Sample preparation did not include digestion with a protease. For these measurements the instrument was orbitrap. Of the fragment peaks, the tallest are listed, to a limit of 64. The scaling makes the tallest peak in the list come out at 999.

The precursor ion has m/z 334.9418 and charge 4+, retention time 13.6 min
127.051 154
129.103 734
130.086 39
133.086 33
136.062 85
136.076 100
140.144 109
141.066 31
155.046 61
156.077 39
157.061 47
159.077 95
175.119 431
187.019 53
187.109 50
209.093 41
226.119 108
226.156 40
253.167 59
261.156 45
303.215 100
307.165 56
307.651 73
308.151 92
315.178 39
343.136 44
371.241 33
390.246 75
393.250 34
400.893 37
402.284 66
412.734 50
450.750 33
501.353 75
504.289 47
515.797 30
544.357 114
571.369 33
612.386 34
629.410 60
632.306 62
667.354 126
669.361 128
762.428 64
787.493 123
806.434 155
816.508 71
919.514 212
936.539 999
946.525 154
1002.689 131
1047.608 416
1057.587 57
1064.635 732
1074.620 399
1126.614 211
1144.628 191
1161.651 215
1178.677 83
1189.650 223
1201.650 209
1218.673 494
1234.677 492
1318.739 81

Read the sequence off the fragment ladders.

Precursor m/z = 334.9418, charge = 4+, neutral mass = 1335.738 Da.

y series | from C-terminus | start H2O + H+ (19.018):
y1 175.119: +156.101 = R
y2 303.215: +128.096 = K
y3 390.246: +87.031 = S
y4 504.289: +114.043 = N
y5 667.354: +163.065 = Y
y7 936.539: +269.185 = maybe L/I + R; order not shown
y8 1064.635: +128.096 = K
y9 1178.677: +114.042 = N
End of the y ladder to MH+: 158.07 = maybe A + S, or G + T; order not shown

Sequence with mass gaps: [158.07 Da]NK[269.185 Da]YNSKR.

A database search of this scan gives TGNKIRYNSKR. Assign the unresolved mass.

158.07 = TG (calculated 158.069)
269.185 = IR (calculated 269.185)
Whole peptide: calculated 1335.737 Da, measured 1335.738.

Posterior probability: 99%
Annotated peaks:
mz,ion
136.076,Y immonium
141.066,b2-H2O
159.077,b2
175.119,y1
303.215,y2
390.246,y3
504.289,y4
667.354,y5
806.434,y6-NH3
919.514,y7-NH3
936.539,y7
1047.608,y8-NH3
1064.635,y8
1144.628,b10-H2O
1161.651,y9-NH3
1178.677,y9
1218.673,y10-NH3